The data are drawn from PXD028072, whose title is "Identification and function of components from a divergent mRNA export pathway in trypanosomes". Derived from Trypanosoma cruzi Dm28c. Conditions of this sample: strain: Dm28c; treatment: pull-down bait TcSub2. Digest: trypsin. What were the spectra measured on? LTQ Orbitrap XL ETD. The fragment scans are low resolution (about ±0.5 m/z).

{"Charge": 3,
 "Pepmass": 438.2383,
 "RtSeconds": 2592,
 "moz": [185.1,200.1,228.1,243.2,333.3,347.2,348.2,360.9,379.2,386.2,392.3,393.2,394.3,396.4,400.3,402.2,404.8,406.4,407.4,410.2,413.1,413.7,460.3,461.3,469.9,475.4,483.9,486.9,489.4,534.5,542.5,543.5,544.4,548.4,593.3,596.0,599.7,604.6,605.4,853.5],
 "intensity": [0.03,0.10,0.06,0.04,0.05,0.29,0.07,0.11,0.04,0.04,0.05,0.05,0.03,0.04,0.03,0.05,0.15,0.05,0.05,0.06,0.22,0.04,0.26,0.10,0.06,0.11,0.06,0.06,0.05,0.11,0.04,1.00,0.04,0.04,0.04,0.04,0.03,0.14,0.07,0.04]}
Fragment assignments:
347.2,y3 +TAR
460.3,y4 +L
360.9,y6^2+ +PY
486.9,y8^2+ +HD
543.5,y9^2+ +L
593.3,b5
853.5,b7 +PY
483.9,b8^2+ +L
200.1,a2
534.5,b9^2+ or y9-18^2+
461.3,y4 isotope
Best candidate: NLLHDPYLTAR
Confidence: very high, 99%
Theoretical neutral mass: 1311.6935 Da
Share of listed intensity explained: 55%
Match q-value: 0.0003
Protein: Chorein N-terminal domain-containing protein (TCDM_08064, V5BHK6)
Position in protein: 364-374
Protein's organism: Trypanosoma cruzi
Order not fixed by the main ion series: N1-L2, H4-D5, P6-Y7, T9-R11